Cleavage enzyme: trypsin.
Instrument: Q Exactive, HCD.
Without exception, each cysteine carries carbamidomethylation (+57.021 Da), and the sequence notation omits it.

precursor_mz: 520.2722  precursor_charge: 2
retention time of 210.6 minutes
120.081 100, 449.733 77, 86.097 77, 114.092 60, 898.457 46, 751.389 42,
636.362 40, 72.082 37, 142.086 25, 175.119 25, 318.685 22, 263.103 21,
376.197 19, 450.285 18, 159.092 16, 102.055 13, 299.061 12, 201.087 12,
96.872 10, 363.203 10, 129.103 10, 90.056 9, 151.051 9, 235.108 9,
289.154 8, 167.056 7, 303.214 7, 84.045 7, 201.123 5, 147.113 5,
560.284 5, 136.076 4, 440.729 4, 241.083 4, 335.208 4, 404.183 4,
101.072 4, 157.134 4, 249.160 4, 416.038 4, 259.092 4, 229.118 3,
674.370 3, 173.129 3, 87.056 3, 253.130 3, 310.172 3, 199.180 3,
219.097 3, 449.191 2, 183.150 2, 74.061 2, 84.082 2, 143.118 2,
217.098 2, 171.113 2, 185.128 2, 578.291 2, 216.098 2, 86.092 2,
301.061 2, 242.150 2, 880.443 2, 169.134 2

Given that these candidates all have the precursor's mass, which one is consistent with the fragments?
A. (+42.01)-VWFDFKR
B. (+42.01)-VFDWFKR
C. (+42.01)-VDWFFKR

The answer is B. b and y ions matched to peaks: 6 for A, 12 for B and 6 for C.

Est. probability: 99%
Matched peaks: imm(F) 120.081, y6++ 449.733, a1+ 114.092, y6+ 898.457, y5+ 751.389, y4+ 636.362, imm(V) 72.082, b1+ 142.086, y1+ 175.119, y4++ 318.685, internal-FD 263.103, y5++ 376.197, y3+ 450.285, imm(W) 159.092, internal-FD-CO 235.108, b2+ 289.154, y2+ 303.214, y6-H2O++ 440.729, b3+ 404.183, y4-NH3++ 310.172, imm(K-NH3) 84.082, y6-H2O+ 880.443